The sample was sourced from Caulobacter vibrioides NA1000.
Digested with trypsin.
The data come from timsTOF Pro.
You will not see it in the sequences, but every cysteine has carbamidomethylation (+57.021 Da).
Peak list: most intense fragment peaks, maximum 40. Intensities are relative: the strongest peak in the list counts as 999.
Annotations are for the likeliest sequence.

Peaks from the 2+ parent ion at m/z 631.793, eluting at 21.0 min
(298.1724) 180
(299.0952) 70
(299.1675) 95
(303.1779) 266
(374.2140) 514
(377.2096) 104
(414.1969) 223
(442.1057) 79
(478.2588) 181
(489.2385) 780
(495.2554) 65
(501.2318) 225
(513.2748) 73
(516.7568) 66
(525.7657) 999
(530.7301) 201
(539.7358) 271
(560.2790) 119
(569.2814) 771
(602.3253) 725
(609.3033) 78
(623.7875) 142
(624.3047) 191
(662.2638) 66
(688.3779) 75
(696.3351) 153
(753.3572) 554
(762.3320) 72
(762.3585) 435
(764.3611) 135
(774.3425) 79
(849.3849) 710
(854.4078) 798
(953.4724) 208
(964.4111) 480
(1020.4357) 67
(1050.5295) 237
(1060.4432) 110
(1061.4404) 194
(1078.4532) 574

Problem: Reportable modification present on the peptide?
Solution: Yes. Reportable: deamidation on N8.

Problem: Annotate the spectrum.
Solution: y3 +GAR = 303.1779; y4 +A = 374.2140; y5 +N(deam) = 489.2385; y6 +L = 602.3253; y7 +C = 762.3585; y8 +S = 849.3849; y9 +D = 964.4111; y10 +N = 1078.4532; y10²⁺ = 539.7358; b3 +AIN = 299.1675; b4 +D = 414.1969; b5 +S = 501.2318; b7 +CL = 774.3425; y10-H2O = 1060.4432; y10-NH3 = 1061.4404; y10-H2O²⁺ = 530.7301

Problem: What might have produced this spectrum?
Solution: AINDSCLN(deam)AGAR
Assignment confidence: 99%
Competing matches: -

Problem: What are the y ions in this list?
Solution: y3, y4, y5, y6, y7, y8, y9 and y10.

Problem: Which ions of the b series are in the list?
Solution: b3, b4, b5 and b7.

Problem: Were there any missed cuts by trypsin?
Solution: No.